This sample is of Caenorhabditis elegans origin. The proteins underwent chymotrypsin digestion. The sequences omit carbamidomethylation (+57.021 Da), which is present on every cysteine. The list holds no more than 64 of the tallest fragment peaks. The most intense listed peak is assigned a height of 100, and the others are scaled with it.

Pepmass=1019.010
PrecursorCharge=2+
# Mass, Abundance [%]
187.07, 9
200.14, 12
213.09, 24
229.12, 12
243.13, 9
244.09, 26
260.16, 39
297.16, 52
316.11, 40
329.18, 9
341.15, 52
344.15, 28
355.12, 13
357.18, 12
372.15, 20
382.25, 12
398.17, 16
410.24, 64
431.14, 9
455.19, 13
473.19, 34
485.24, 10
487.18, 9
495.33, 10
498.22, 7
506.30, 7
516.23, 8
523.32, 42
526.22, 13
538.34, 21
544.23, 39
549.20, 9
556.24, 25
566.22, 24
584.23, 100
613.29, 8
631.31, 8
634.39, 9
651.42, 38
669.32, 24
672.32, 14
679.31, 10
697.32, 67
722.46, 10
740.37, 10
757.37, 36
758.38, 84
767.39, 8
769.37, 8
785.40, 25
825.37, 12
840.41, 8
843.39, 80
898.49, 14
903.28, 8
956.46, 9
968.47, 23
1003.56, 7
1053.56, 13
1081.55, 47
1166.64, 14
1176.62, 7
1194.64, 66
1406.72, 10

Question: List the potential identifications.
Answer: DLDEAKPAQIIPDQGGEIQ (99%)

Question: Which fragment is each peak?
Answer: 229.12 -> b2 | 243.13 -> y2-NH3 | 244.09 -> int(GGE) | 260.16 -> y2 | 297.16 -> int(PAQ) | 316.11 -> int(DEA) | 329.18 -> int(EAK) | 341.15 -> int(PDQ) | 344.15 -> b3 | 357.18 -> int(GGEI) | 372.15 -> int(QGGE) | 398.17 -> int(PDQG) | 410.24 -> int(PAQI) | 455.19 -> int(PDQGG) | 473.19 -> b4 | 485.24 -> y5-H2O | 516.23 -> a5 | 523.32 -> int(PAQII) | 526.22 -> b5-H2O | 544.23 -> b5 | 584.23 -> int(PDQGGE) | 613.29 -> y6-H2O | 631.31 -> y6 | 672.32 -> b6 | 769.37 -> b7 | 825.37 -> y8-H2O | 840.41 -> b8 | 843.39 -> y8 | 956.46 -> y9 | 968.47 -> b9 | 1053.56 -> a10 | 1081.55 -> b10 | 1166.64 -> a11 | 1176.62 -> b11-H2O | 1194.64 -> b11 | 1406.72 -> b13

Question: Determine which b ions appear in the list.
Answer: b2, b3, b4, b5, b6, b7, b8, b9, b10, b11 and b13.

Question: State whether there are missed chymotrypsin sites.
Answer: The sequence shows 1: after L2.

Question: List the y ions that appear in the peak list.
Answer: y2, y6, y8 and y9.

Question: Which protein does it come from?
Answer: WD_REPEATS_REGION domain-containing protein (pwp-1, Q9NAQ2), residues 275 to 293.